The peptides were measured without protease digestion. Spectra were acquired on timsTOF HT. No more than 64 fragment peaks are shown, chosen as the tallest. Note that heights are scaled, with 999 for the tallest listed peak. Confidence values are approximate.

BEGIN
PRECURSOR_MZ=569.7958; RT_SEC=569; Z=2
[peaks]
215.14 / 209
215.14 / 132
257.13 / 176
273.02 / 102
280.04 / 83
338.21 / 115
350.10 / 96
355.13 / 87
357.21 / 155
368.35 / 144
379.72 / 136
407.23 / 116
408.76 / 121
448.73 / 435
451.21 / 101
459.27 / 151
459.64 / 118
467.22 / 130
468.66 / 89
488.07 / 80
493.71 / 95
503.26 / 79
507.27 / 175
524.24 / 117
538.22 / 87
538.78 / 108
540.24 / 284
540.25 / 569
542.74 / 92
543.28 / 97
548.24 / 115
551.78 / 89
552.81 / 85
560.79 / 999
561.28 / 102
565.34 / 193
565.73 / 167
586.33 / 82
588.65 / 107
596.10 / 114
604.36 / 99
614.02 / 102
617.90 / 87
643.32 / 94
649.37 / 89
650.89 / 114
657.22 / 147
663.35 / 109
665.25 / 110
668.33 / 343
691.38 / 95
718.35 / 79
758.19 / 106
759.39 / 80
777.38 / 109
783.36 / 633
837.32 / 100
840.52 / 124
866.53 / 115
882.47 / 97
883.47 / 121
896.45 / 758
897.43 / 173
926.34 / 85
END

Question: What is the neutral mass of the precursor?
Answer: In daltons, 1137.577, from (m/z − 1.00728) × 2.

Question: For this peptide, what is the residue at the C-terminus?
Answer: Histidine, i.e. H.

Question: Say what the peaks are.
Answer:
215.14	a2
257.13	y2
338.21	b3-H2O
448.73	y8(2+)
540.24	y5
560.79	prec-H2O(2+)
561.28	prec-NH3(2+)
668.33	y6
783.36	y7
882.47	b8
896.45	y8

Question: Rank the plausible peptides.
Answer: EILDKPGETH
Reliability: almost certain
Other candidates: -

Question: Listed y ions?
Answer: y2, y5, y6, y7 and y8.

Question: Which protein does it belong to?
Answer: Sulfide:quinone oxidoreductase, mitochondrial (Sqor, Q9R112), residues 276 to 285.

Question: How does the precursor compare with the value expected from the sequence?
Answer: The calculated m/z comes out at 569.7906, for an error of +9.2 ppm.